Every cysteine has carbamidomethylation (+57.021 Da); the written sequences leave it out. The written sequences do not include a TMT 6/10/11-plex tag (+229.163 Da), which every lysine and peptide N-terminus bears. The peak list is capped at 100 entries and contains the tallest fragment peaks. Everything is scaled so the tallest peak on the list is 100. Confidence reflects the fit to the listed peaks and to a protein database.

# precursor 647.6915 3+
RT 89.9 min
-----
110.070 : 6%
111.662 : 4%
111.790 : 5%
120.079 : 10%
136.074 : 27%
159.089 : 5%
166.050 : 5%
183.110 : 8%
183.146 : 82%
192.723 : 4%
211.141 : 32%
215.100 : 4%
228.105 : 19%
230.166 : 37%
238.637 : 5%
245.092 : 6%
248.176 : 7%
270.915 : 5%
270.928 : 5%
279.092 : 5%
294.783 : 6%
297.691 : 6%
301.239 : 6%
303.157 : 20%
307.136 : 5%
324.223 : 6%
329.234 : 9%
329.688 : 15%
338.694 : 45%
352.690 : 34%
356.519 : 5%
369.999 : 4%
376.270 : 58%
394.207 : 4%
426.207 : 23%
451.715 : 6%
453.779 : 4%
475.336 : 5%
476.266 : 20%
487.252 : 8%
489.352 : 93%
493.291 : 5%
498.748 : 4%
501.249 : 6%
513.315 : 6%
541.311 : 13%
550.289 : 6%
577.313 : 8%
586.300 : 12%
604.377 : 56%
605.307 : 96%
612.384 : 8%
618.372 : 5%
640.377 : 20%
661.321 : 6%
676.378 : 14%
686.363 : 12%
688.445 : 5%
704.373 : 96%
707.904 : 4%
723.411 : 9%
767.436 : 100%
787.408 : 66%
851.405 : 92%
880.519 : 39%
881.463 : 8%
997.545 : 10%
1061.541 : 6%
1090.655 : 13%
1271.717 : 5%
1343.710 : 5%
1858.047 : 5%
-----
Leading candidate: VM[Oxidation]EVM[Oxidation]PLIYDLK (confidence 0.99)
Chemical formula: C83[13C]8H151N15[15N]2O24S2
Calculated monoisotopic mass: 1940.0768 Da
Error: -12.4 ppm
Bond coverage: 10 of 11
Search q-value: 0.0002
Protein: Pyruvate dehydrogenase phosphatase regulatory subunit, mitochondrial (Pdpr, Q7TSQ8)
Observed mass: 1940.053 Da
Residues whose order the peaks leave open: P6-L7
Annotation:
immonium Y: 136.074
internal PL-CO: 183.146
internal PL: 211.141
intact tag: 230.166
internal M[Oxidation]P: 245.092
internal YD: 279.092
a1: 301.239
internal PLI: 324.223
b1: 329.234
y1: 376.270
b2: 476.266
y2: 489.352
b3-CH4SO: 541.311
a3: 577.313
y3: 604.377
b3: 605.307
b4-CH4SO: 640.377
a4: 676.378
b4-H2O: 686.363
b4: 704.373
y4: 767.436
b5-CH4SO: 787.408
b5: 851.405
y5: 880.519
b7-CH4SO: 997.545
b7: 1061.541
y7: 1090.655

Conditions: The sample was obtained from Mus musculus. Recorded for this sample: run type: fraction series; material: striatum; mixed conditions: vehicle + L-dopa and sitagliptin + L-dopa; fraction: fraction 05. Digestion protease: trypsin. The instrument in this experiment was Orbitrap Exploris 240; ions were fragmented by HCD.